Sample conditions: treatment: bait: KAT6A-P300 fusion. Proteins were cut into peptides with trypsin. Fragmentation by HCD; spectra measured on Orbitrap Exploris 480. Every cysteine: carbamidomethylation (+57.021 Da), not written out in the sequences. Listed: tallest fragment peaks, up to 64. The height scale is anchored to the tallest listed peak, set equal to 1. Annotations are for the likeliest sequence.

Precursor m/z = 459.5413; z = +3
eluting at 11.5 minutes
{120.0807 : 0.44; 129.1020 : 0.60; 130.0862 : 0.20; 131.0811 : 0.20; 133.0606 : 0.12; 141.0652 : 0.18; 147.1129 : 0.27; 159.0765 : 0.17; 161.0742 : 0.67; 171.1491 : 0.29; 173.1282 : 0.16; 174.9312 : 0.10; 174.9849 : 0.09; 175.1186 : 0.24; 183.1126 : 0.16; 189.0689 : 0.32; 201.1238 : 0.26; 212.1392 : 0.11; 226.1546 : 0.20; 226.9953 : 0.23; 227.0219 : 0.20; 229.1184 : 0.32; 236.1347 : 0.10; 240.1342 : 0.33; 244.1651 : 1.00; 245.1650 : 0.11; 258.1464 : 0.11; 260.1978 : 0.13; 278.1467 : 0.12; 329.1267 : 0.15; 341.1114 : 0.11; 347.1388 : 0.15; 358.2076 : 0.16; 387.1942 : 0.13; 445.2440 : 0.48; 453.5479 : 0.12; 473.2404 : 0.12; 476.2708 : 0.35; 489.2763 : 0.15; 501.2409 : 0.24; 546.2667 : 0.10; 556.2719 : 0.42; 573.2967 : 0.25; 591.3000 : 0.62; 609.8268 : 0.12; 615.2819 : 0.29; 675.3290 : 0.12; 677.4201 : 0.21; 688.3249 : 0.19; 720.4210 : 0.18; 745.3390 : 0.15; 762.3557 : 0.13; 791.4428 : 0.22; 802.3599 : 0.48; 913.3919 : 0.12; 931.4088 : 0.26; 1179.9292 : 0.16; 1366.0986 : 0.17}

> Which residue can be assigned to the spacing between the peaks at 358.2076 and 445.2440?
A gap of 87.0364 fits serine (S), residue mass 87.0320.

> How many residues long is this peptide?
14 residues long.

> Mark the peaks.
y(1)-H2O+ (129.1020), y(1)-NH3+ (130.0862), y(1)+ (147.1129), a(2)+ (161.0742), b(2)+ (189.0689), y(2)-H2O+ (226.1546), internal GTV-H2O (240.1342), y(2)+ (244.1651), internal GTV (258.1464), y(5)-H2O++ (278.1467), b(4)-H2O+ (329.1267), b(4)+ (347.1388), y(3)+ (358.2076), y(4)+ (445.2440), y(5)-NH3+ (556.2719), y(5)+ (573.2967), y(6)+ (688.3249), y(7)+ (745.3390), y(8)+ (802.3599), y(9)-H2O+ (913.3919), y(9)+ (931.4088)

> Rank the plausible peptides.
GMGTVEGGDQSNPK
Reliability: confident, 99%

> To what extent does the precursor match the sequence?
Error in ppm: -1.2 (calculated m/z 459.5419).

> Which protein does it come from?
Treacle protein (TCOF1, Q13428), residues 1424 to 1437.

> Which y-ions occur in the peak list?
y1, y2, y3, y4, y5, y6, y7, y8 and y9.

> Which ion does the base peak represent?
The annotation at m/z 244.1651 is y(2)+, which stands for the last 2 residues (PK), charge 1+.